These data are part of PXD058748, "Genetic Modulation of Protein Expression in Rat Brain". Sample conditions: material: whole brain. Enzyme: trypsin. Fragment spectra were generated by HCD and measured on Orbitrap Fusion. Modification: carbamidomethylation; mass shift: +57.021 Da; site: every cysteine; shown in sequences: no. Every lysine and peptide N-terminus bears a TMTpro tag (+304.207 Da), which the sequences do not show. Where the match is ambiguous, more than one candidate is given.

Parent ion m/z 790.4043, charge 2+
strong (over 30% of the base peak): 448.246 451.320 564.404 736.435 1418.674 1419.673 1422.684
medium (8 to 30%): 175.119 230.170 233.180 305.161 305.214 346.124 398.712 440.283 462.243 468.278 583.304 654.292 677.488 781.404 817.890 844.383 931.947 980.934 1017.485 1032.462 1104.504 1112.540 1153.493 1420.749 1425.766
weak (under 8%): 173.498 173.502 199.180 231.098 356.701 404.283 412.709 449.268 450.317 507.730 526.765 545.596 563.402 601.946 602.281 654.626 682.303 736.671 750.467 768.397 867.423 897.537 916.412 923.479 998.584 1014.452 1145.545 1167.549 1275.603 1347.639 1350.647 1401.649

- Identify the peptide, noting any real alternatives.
  YCTDTSIIFR (highly likely, 90%)

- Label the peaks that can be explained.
  y1 175.119
y2-17 305.161
tag ion 305.214
a1 440.283
b1 468.278
y6 736.435
prec-18^2+ 781.404
b4 844.383
b6-18 1014.452
b6 1032.462
y9 1112.540
b7 1145.545

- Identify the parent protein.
  Xaa-Pro dipeptidase (Pepd, Q5I0D7), residues 57 to 66.

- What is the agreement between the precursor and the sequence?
  From the calculated m/z, 790.4091, an error of -6.1 ppm follows.

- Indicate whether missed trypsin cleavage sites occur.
  The peptide contains none.

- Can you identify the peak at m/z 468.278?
  The signal at m/z 468.278 is annotated b1: the first residue (Y), charge 1+.